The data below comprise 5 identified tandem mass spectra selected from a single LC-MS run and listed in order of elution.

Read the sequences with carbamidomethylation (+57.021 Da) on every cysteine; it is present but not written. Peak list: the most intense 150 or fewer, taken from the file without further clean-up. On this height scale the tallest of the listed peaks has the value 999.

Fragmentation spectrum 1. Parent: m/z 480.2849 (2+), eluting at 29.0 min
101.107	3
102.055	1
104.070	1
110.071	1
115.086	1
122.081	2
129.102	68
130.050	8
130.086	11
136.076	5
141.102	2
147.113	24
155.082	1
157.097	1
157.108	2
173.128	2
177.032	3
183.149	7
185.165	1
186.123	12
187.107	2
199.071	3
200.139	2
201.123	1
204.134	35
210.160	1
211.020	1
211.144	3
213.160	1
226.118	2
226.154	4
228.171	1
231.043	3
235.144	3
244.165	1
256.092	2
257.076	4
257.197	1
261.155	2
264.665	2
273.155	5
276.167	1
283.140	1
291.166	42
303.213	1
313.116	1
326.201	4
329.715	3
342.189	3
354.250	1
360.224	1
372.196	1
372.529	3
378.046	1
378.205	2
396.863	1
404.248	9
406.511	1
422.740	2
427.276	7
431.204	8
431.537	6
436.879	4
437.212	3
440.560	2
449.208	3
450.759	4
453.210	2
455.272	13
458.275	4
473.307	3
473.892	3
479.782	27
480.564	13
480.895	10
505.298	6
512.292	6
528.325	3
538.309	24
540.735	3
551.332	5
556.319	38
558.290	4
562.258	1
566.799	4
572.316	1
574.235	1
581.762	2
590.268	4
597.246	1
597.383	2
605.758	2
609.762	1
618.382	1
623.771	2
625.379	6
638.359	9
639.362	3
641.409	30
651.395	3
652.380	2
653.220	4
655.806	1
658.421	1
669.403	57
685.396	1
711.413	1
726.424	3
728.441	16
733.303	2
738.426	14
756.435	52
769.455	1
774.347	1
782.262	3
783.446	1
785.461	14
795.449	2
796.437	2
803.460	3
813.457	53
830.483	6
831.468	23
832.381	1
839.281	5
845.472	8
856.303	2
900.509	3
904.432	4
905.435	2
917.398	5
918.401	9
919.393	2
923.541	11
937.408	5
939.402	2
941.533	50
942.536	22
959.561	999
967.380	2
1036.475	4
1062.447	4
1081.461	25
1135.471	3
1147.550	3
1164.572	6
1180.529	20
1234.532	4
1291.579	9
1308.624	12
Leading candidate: RANITLSGK (confidence 99%)
Calculated monoisotopic mass: 958.5560 Da
Matched intensity: 75%
Protein: Uncharacterized protein C11orf98 (C11orf98, E9PRG8)
Order not fixed by the main ion series: A2-N3
Interpreted peaks: 101.107 (K immonium), 129.102 (y1-H2O+), 130.086 (y1-NH3+), 147.113 (y1+), 186.123 (y2-H2O+), 187.107 (y2-NH3+), 204.134 (y2+), 273.155 (y3-H2O+), 291.166 (y3+), 326.201 (b6-H2O++), 342.189 (b3+), 404.248 (y4+), 427.276 (a4+), 455.272 (b4+), 505.298 (y5+), 528.325 (a5+), 538.309 (b5-H2O+), 556.319 (b5+), 618.382 (y6+), 641.409 (a6+), 651.395 (b6-H2O+), 652.380 (b6-NH3+), 669.403 (b6+), 728.441 (a7+), 738.426 (b7-H2O+), 756.435 (b7+), 785.461 (a8+), 795.449 (b8-H2O+), 796.437 (b8-NH3+), 803.460 (y8+), 813.457 (b8+), 959.561 (parent+)

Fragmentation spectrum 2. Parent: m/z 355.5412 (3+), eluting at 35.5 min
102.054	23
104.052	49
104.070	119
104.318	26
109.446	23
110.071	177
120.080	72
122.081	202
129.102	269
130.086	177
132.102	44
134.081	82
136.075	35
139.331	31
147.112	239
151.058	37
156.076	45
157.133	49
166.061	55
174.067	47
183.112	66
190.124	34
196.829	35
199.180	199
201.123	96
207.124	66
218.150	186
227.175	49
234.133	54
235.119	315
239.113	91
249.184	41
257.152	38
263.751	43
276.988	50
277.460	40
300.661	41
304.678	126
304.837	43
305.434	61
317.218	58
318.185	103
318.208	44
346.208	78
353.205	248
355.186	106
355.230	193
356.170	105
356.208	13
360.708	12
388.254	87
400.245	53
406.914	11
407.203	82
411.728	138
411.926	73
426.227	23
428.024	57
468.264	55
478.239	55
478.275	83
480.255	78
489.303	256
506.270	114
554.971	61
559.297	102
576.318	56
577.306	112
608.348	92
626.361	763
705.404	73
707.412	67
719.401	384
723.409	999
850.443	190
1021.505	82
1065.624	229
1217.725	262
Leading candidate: ILDPHTAVAK (confidence 99%)
Calculated monoisotopic mass: 1063.6026 Da
Matched intensity: 54%
Protein: Threonine synthase-like 1 (THNSL1, Q8IYQ7)
Order not fixed by the main ion series: none
Interpreted peaks: 110.071 (H immonium), 129.102 (y1-H2O+), 130.086 (y1-NH3+), 147.112 (y1+), 199.180 (a2+), 201.123 (y2-NH3+), 207.124 (int PH-CO), 218.150 (y2+), 227.175 (b2+), 235.119 (int PH), 239.113 (int HT), 304.678 (y6-H2O++), 317.218 (y3+), 353.205 (y7-H2O++), 388.254 (y4+), 407.203 (int PHTA), 489.303 (y5+), 506.270 (int PHTAV), 576.318 (b5+), 577.306 (int PHTAVA), 608.348 (y6-H2O+), 626.361 (y6+), 705.404 (y7-H2O+), 723.409 (y7+)

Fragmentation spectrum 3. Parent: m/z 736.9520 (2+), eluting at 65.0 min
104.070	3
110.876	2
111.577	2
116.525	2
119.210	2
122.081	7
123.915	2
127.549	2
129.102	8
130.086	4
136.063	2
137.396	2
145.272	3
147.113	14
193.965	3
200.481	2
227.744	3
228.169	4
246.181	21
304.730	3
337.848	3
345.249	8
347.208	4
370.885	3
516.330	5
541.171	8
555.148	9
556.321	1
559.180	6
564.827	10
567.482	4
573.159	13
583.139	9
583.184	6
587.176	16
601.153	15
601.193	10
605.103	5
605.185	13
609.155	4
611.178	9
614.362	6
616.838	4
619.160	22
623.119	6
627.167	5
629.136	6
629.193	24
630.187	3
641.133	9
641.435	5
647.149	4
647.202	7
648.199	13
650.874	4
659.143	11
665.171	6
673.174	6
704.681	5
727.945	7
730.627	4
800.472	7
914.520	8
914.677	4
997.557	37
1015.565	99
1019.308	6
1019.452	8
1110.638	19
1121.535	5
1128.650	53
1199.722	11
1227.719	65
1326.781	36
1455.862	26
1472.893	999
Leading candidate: RVFIGNLNTLVVK (confidence 90%)
Calculated monoisotopic mass: 1471.8875 Da
Matched intensity: 79%
Order not fixed by the main ion series: R1-I4, G5-L7
Interpreted peaks: 129.102 (y1-H2O+), 130.086 (y1-NH3+), 147.113 (y1+), 228.169 (y2-H2O+), 246.181 (y2+), 345.249 (y3+), 516.330 (b4+), 556.321 (b5-NH3+), 564.827 (b10++), 614.362 (b11++), 727.945 (parent-H2O++), 800.472 (b7+), 914.520 (b8+), 997.557 (b9-H2O+), 1015.565 (b9+), 1110.638 (b10-H2O+), 1128.650 (b10+), 1199.722 (y11-H2O+), 1227.719 (b11+), 1326.781 (b12+), 1472.893 (parent+)

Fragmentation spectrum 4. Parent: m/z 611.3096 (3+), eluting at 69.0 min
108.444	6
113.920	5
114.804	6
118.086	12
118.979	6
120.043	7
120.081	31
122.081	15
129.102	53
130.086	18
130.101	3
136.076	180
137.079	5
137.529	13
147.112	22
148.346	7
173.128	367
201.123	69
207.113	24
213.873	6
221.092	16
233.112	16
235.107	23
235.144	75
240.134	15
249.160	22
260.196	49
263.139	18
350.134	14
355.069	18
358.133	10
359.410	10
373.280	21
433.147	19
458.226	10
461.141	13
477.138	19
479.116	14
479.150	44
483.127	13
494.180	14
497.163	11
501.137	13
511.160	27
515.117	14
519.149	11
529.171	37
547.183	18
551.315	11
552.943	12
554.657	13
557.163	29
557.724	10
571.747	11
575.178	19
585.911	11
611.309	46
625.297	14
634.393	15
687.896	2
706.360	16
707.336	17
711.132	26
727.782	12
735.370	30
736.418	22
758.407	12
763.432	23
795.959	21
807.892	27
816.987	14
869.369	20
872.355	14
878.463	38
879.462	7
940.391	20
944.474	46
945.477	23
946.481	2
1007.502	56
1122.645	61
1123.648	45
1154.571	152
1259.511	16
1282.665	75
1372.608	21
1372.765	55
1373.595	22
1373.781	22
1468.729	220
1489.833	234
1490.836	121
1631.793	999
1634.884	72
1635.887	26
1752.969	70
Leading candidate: SIYGEKFEDENFILK (confidence 99%)
Calculated monoisotopic mass: 1830.9040 Da
Matched intensity: 59%
Protein: Peptidyl-prolyl cis-trans isomerase A (PPIA, P62937)
Order not fixed by the main ion series: S1-I2, N11-F12
Interpreted peaks: 120.081 (F immonium), 129.102 (y1-H2O+), 130.086 (y1-NH3+), 136.076 (Y immonium), 137.079 (Y immonium M+1), 147.112 (y1+), 173.128 (a2+), 201.123 (b2+), 221.092 (int YG), 260.196 (y2+), 350.134 (int YGE), 373.280 (y3+), 611.309 (parent+++), 634.393 (y5+), 706.360 (y11++), 763.432 (y6+), 807.892 (y13-NH3++), 878.463 (y7+), 879.462 (y7+ M+1), 1007.502 (y8+), 1154.571 (y9+), 1282.665 (y10+), 1468.729 (y12+), 1631.793 (y13+)

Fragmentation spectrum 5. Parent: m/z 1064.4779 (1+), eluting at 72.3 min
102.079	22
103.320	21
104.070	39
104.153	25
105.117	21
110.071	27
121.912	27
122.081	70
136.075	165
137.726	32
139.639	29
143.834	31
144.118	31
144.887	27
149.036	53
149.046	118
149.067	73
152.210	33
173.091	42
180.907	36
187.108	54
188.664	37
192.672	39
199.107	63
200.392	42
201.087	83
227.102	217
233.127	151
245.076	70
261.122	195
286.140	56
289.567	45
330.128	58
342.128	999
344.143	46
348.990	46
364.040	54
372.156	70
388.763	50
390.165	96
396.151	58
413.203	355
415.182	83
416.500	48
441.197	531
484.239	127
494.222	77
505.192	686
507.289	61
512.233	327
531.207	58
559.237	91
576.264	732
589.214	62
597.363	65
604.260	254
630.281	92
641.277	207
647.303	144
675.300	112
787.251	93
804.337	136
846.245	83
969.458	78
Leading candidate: YPEDVAEEL (confidence 95%)
Calculated monoisotopic mass: 1063.4710 Da
Matched intensity: 63%
Protein: Ezrin (EZR, P15311)
Order not fixed by the main ion series: Y1-P2, E8-L9
Interpreted peaks: 136.075 (Y immonium), 233.127 (a2+), 261.122 (b2+), 286.140 (int DVA), 330.128 (int AEE), 342.128 (int PED), 344.143 (int EDV), 390.165 (b3+), 415.182 (int EDVA), 441.197 (int PEDV), 505.192 (b4+), 512.233 (int PEDVA), 576.264 (a5+), 604.260 (b5+), 641.277 (int PEDVAE), 647.303 (a6+), 675.300 (b6+), 804.337 (b7+)

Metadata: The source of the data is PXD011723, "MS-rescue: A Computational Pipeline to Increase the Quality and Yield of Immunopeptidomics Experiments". Derived from Homo sapiens. Detergent lysis, W6/32 anti-HLA class I immunoprecipitation, acid elution, reversed-phase prefractionation pooled into two fractions (odd/even), nano-UPLC-MS/MS on Orbitrap Fusion Lumos, unspecific cleavage, label-free. Enzyme field: none; sample not digested. The data come from Orbitrap Fusion Lumos.